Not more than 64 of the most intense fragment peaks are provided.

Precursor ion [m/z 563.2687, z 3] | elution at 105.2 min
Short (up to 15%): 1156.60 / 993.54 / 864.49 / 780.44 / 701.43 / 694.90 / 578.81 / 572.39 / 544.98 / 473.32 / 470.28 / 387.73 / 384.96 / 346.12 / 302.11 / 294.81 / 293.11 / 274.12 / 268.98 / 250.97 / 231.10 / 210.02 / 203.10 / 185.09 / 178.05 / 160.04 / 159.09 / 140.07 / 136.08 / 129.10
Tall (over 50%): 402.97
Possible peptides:
- TEDWYEYEVAKVR - very strong
Mods: none | Calculated mass: 1686.7890 Da | Error: -2.8 ppm | Bond coverage: 8 of 12 | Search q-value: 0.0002 | Observed mass: 1686.784 Da | Order not fixed by the main ion series: T1-E2, A10-R13
Peak labels: 136.08 (immonium Y), 159.09 (immonium W), 203.10 (a2+), 231.10 (b2+), 346.12 (b3+), 473.32 (y4+), 572.39 (y5+), 578.81 (y9++), 701.43 (y6+), 864.49 (y7+), 993.54 (y8+), 1156.60 (y9+)

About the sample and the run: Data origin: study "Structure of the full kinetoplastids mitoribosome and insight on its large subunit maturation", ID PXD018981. Species in the dataset: Leishmania tarentolae and Trypanosoma cruzi cruzi. Protein cleavage by trypsin. Spectrometer: Q Exactive.